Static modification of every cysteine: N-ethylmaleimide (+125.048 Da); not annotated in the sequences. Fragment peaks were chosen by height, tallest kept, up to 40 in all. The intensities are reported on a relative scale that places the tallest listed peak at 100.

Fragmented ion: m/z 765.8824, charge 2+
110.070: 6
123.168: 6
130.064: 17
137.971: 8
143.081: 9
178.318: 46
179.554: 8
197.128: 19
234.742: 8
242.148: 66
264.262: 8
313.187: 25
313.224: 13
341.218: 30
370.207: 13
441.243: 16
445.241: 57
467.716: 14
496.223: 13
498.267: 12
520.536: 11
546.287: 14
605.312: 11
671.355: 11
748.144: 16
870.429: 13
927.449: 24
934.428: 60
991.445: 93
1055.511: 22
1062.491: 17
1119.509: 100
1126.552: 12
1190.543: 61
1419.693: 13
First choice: AAVVAGAGPGSM(ox)TPGSGK
Match probability: 0.99
PTMs: oxidation on M12
Formula: C63H107N19O23S
Calculated mass: 1529.7508 Da
Intensity explained: 71%
Bond coverage: 9 of 17
Residues the ladder does not order: P9-M12, P14-K18
Explained peaks:
| m/z | ion |
|---|---|
| 1119.509 | y13 |
| 991.445 | y11 |
| 242.148 | b3 |
| 1190.543 | y14 |
| 934.428 | y10 |
| 445.241 | y5 |
| 341.218 | b4 |
| 927.449 | y11-CH4SO |
| 1055.511 | y13-CH4SO |
| 1062.491 | y12 |
| 467.716 | y10 2+ |
| 546.287 | y6 |
| 870.429 | y10-CH4SO |
| 496.223 | y11 2+ |
| 313.224 | a4 |
| 1126.552 | y14-CH4SO |
| 143.081 | b2 |

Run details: The study's record names Yarrowia lipolytica and Rhodotorula toruloides. Sample details: strain: IFO0880; material: cells; method: label-free data-dependent acquisition, Orbitrap Fusion Lumos. Cleaved with trypsin. The data were collected using HCD fragmentation.